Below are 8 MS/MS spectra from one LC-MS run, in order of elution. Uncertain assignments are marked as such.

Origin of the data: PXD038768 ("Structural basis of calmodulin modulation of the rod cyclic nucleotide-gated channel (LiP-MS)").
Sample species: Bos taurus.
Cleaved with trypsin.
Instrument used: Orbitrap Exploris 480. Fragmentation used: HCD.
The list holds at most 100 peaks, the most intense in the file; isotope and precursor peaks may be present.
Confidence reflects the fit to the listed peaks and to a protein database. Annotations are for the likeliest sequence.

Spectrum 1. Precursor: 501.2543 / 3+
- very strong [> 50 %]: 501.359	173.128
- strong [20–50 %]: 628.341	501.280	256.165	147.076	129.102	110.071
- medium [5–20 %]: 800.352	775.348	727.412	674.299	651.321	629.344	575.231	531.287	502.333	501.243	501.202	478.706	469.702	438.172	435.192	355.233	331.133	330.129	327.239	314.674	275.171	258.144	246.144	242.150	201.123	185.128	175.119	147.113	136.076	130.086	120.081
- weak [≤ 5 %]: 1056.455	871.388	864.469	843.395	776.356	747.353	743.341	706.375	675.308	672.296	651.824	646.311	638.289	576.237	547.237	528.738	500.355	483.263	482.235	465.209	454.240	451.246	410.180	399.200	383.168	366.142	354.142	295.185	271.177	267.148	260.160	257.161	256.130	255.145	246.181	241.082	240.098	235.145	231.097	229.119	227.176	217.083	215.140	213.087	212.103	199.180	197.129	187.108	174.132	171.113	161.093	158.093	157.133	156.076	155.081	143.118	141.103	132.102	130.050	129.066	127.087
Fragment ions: 147.113 = y1 | 246.181 = y2 | 531.287 = y6 | 628.341 = y7 | 314.674 = y7(2+) | 727.412 = y8 | 864.469 = y9 | 651.321 = y13(2+) | 201.123 = b2 | 638.289 = b6 | 775.348 = b7 | 129.102 = y1-18 | 130.086 = y1-17 | 173.128 = a2 | 747.353 = a7 | 212.103 = int(PGG) | 383.168 = int(PGGGN) | 438.172 = int(DNAH) | 482.235 = int(PGGGNV) | 110.071 = immonium H | 174.132 = a2 13C | 629.344 = y7 13C | 651.824 = y13(2+) 13C | 776.356 = b7 13C
Putative peptide: SLDNAHHVPGGGNVK
Assignment confidence: 0.99
Also possible: none in contention
Modifications: none; Calculated mass: 1500.7433 Da; Precursor error: -1.5 ppm; Residues the ladder does not order: S1-L2, D3-H6, G10-N13

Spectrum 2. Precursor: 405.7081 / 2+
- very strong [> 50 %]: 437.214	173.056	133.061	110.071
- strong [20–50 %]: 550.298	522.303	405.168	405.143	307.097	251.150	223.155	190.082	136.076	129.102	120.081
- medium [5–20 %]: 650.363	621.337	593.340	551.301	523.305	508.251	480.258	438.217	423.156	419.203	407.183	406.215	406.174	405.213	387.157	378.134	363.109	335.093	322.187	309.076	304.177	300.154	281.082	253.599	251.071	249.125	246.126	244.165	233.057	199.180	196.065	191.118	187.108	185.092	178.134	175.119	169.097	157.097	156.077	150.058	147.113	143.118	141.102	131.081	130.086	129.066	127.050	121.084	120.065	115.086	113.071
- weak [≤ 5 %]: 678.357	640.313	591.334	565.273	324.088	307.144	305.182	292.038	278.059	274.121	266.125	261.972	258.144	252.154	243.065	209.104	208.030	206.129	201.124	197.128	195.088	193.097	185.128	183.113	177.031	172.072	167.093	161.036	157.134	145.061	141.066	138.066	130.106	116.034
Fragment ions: 133.061 = y1 | 190.082 = y2 | 251.150 = b2 | 322.187 = b3 | 437.214 = b4 | 550.298 = b5 | 621.337 = b6 | 678.357 = b7 | 116.034 = y1-17 | 172.072 = y2-18 | 173.056 = y2-17 | 304.177 = b3-18 | 419.203 = b4-18 | 223.155 = a2 | 522.303 = a5 | 593.340 = a6 | 650.363 = a7 | 129.066 = int(AG) | 157.134 = int(IA-28) | 185.128 = int(IA) | 300.154 = int(IAD) | 110.071 = immonium H | 252.154 = b2 13C | 305.182 = b3-18 13C | 438.217 = b4 13C | 523.305 = a5 13C | 551.301 = b5 13C
Putative peptide: HIADLAGN
Assignment confidence: 0.98
Also possible: none in contention
Modifications: none; Calculated mass: 809.4032 Da; Precursor error: -1.9 ppm; Residues the ladder does not order: H1-I2

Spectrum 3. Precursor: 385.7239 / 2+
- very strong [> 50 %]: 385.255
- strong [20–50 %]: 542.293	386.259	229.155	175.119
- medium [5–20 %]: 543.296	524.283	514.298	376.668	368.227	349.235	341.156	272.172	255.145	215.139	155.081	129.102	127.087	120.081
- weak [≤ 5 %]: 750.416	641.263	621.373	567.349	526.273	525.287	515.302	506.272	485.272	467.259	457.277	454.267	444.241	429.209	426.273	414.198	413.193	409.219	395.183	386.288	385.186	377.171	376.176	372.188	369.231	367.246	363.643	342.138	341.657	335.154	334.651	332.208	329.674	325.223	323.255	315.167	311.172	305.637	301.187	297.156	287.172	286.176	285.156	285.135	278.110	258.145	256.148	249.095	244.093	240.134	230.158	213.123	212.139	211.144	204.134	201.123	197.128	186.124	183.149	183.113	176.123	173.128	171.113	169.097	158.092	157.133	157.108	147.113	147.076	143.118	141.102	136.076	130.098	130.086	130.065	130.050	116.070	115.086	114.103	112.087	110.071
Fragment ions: 229.155 = y2 | 286.176 = y3 | 258.145 = b2 | 315.167 = b3 | 372.188 = b4 | 485.272 = b5 | 542.293 = b6 | 211.144 = y2-18 | 240.134 = b2-18 | 297.156 = b3-18 | 467.259 = b5-18 | 524.283 = b6-18 | 311.172 = b7-18(2+) | 287.172 = a3 | 457.277 = a5 | 514.298 = a6 | 244.093 = int(EGG) | 285.156 = int(GGLG) | 230.158 = y2 13C | 515.302 = a6 13C | 525.287 = b6-18 13C | 543.296 = b6 13C
Putative peptide: KEGGLGPL
Assignment confidence: 0.95
Also possible: none in contention
Modifications: none; Calculated mass: 769.4334 Da; Precursor error: -0.2 ppm; Protein match: Peroxiredoxin-2 (PRDX2, Q9BGI3); Organism: Bos taurus; Residues the ladder does not order: K1-E2, P7-L8

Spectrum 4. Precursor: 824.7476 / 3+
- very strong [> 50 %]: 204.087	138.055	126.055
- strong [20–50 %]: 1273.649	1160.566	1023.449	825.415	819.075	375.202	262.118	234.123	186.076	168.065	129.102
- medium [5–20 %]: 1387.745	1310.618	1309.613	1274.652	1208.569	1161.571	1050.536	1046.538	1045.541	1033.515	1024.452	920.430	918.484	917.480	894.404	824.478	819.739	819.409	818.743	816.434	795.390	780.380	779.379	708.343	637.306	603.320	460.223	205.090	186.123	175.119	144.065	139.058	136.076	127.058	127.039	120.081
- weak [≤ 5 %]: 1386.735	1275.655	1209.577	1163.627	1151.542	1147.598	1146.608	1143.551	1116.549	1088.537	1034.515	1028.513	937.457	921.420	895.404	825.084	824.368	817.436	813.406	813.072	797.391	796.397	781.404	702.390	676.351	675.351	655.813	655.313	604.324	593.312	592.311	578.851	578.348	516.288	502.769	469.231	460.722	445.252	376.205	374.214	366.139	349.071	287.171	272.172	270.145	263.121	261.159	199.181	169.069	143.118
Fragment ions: 175.119 = y1 | 637.306 = y5 | 708.343 = y6 | 779.379 = y7 | 894.404 = y8 | 1023.449 = y9 | 1151.542 = y10 | 1208.569 = y11 | 1309.613 = y12 | 655.313 = y12(2+) | 937.457 = b7 | 469.231 = b7(2+) | 1050.536 = b8 | 1163.627 = b9 | 920.430 = b7-17 | 460.223 = b7-18(2+) | 1033.515 = b8-17 | 1146.608 = b9-17 | 781.404 = b13-17(2+) | 818.743 = p-18(3+) | 819.075 = p-17(3+) | 287.171 = int(TGK) | 120.081 = immonium F | 136.076 = immonium Y | 460.722 = b7-18(2+) 13C | 655.813 = y12(2+) 13C | 780.380 = y7 13C | 819.409 = p-17(3+) 13C | 819.739 = p-17(3+) 13C2 | 895.404 = y8 13C | 1024.452 = y9 13C | 1034.515 = b8-17 13C | 1209.577 = y11 13C | 1310.618 = y12 13C
Putative peptide: QLFH[+57.0215]PEQLITGKEDAANNYAR
Assignment confidence: 0.70
Also possible: none in contention

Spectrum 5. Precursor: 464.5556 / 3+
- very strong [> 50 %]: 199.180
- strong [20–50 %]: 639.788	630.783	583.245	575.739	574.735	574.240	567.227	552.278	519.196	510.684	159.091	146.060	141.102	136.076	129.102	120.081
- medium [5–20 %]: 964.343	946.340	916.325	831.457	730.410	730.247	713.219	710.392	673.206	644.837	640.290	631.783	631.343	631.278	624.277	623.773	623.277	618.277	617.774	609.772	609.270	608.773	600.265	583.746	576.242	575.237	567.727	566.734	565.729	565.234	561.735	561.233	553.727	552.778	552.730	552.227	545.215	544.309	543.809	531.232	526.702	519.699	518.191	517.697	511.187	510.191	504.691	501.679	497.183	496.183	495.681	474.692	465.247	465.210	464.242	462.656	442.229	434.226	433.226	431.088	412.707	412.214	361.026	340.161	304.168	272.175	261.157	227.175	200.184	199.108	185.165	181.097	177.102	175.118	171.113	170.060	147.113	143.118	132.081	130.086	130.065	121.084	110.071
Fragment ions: 147.113 = y1 | 261.157 = y2 | 526.702 = y8(2+) | 583.245 = y9(2+) | 639.788 = y10(2+) | 227.175 = b2 | 129.102 = y1-18 | 130.086 = y1-17 | 517.697 = y8-18(2+) | 518.191 = y8-17(2+) | 574.240 = y9-18(2+) | 574.735 = y9-17(2+) | 630.783 = y10-18(2+) | 199.180 = a2 | 136.076 = immonium Y | 159.091 = immonium W | 200.184 = a2 13C | 575.237 = y9-17(2+) 13C | 583.746 = y9(2+) 13C | 631.278 = y10-18(2+) 13C | 631.783 = y10-18(2+) 13C2 | 640.290 = y10(2+) 13C
Putative peptide: LIIWDSYTTNK and a calcium ion in place of two protons (+37.947 Da), position not fixed by the fragments
Assignment confidence: 0.90
Also possible: none in contention

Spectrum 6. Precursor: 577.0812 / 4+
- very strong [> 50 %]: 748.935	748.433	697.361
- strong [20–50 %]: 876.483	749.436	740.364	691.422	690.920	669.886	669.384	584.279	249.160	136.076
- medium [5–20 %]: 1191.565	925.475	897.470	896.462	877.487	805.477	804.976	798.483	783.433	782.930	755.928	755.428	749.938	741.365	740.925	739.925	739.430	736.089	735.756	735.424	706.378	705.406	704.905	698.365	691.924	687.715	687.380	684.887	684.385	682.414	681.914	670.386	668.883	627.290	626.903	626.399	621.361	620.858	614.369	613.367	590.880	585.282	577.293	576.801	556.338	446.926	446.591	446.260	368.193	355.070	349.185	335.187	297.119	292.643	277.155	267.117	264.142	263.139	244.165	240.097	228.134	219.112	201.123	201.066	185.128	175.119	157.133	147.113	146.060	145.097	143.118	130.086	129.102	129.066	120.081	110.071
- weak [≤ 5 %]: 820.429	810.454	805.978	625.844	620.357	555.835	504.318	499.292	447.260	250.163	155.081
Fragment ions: 147.113 = y1 | 798.483 = y7 | 590.880 = y10(2+) | 626.399 = y11(2+) | 690.920 = y12(2+) | 748.433 = y13(2+) | 499.292 = y13(3+) | 804.976 = y14(2+) | 735.424 = y19(3+) | 584.279 = b5 | 292.643 = b5(2+) | 697.361 = b6 | 349.185 = b6(2+) | 810.454 = b7 | 925.475 = b8 | 687.380 = b18(3+) | 129.102 = y1-18 | 130.086 = y1-17 | 681.914 = y12-18(2+) | 739.430 = y13-18(2+) | 739.925 = y13-17(2+) | 585.282 = b5 13C | 626.903 = y11(2+) 13C | 682.414 = y12-18(2+) 13C | 687.715 = b18(3+) 13C | 691.422 = y12(2+) 13C | 691.924 = y12(2+) 13C2 | 698.365 = b6 13C | 735.756 = y19(3+) 13C | 736.089 = y19(3+) 13C2 | 748.935 = y13(2+) 13C | 749.436 = y13(2+) 13C2 | 749.938 = y13(2+) 13C3 | 805.477 = y14(2+) 13C | 805.978 = y14(2+) 13C2
Putative peptide: TNRPDLIDEALLRPGRLEVK
Assignment confidence: 0.99
Also possible: none in contention
Modifications: none; Calculated mass: 2304.2914 Da; Precursor error: +1.9 ppm; Protein match: Vesicle-fusing ATPase (NSF, A0A3Q1LSE5); Organism: Bos taurus; Residues the ladder does not order: N2-D5, L11-R13, P14-E18

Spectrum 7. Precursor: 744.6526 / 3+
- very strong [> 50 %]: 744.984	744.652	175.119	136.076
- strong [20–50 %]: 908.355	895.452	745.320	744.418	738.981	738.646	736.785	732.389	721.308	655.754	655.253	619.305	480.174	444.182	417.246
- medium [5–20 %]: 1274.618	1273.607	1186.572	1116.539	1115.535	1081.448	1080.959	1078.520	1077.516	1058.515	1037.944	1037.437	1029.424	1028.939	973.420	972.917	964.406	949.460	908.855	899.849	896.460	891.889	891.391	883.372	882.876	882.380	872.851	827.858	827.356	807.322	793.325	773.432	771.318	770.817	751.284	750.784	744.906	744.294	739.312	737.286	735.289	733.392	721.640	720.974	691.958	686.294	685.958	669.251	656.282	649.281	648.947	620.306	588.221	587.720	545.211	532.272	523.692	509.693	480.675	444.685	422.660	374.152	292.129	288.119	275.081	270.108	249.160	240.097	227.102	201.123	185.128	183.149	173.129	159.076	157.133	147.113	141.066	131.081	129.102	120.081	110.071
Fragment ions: 175.119 = y1 | 417.246 = y3 | 532.272 = y4 | 619.305 = y5 | 732.389 = y6 | 895.452 = y7 | 1058.515 = y8 | 1115.535 = y9 | 1186.572 = y10 | 1273.607 = y11 | 770.817 = y13(2+) | 827.356 = y14(2+) | 891.391 = y15(2+) | 972.917 = y16(2+) | 648.947 = y16(3+) | 1037.437 = y17(2+) | 691.958 = y17(3+) | 1080.959 = y18(2+) | 720.974 = y18(3+) | 159.076 = b2 | 288.119 = b3 | 882.380 = y15-18(2+) | 964.406 = y16-17(2+) | 141.066 = b2-18 | 270.108 = b3-18 | 131.081 = a2 | 738.646 = p-18(3+) | 738.981 = p-17(3+) | 744.652 = p(3+) | 173.129 = int(LS-28) | 201.123 = int(LS) | 292.129 = int(YQ) | 136.076 = immonium Y | 620.306 = y5 13C | 649.281 = y16(3+) 13C | 721.308 = y18(3+) 13C | 721.640 = y18(3+) 13C2 | 733.392 = y6 13C | 739.312 = p-17(3+) 13C | 744.984 = p(3+) 13C | 745.320 = p(3+) 13C2 | 771.318 = y13(2+) 13C | 827.858 = y14(2+) 13C | 882.876 = y15-18(2+) 13C | 883.372 = y15-18(2+) 13C2 | 891.889 = y15(2+) 13C | 896.460 = y7 13C | 973.420 = y16(2+) 13C | 1037.944 = y17(2+) 13C | 1116.539 = y9 13C | 1274.618 = y11 13C
Putative peptide: ASEYQLNDSAGYYLSDLER with a calcium ion in place of two protons (+37.947 Da) (unlocalised)
Assignment confidence: 0.90
Also possible: none in contention
Protein match: Guanine nucleotide-binding protein G(t) subunit alpha-1 (GNAT1, P04695); Organism: Bos taurus

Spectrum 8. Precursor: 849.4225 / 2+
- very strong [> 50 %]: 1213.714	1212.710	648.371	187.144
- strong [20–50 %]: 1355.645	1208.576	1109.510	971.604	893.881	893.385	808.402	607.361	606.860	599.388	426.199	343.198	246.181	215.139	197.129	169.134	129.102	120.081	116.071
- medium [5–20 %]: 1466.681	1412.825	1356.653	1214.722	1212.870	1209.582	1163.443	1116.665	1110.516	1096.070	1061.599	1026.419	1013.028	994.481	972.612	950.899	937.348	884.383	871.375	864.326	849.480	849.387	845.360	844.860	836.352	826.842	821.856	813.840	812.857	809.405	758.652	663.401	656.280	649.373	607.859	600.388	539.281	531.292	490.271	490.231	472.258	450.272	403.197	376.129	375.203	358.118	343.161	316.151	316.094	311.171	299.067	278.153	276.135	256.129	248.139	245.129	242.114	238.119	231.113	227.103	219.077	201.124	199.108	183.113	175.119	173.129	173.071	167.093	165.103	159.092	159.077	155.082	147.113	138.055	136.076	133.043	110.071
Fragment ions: 246.181 = y2 | 450.272 = y4 | 648.371 = y6 | 808.402 = y7 | 994.481 = y8 | 1109.510 = y9 | 1208.576 = y10 | 1355.645 = y11 | 215.139 = b2 | 343.198 = b3 | 490.271 = b4 | 1466.681 = y12-17 | 197.129 = b2-18 | 472.258 = b4-18 | 187.144 = a2 | 238.119 = int(PTG-18) | 256.129 = int(PTG) | 375.203 = int(QFV) | 403.197 = int(PTGF) | 490.231 = int(QFVD) | 531.292 = int(PTGFK) | 120.081 = immonium F | 133.043 = immonium C(cam) | 159.092 = immonium W | 649.373 = y6 13C | 809.405 = y7 13C | 1110.516 = y9 13C | 1209.582 = y10 13C | 1356.653 = y11 13C
Putative peptide: TIQFVDWC[+57.0215]PTGFKV
Assignment confidence: 0.99
Also possible: none in contention
Modifications: carbamidomethylation on C8; Calculated mass: 1696.8283 Da; Precursor error: +1.3 ppm; Residues the ladder does not order: T1-I2, P9-T10, G11-F12, K13-V14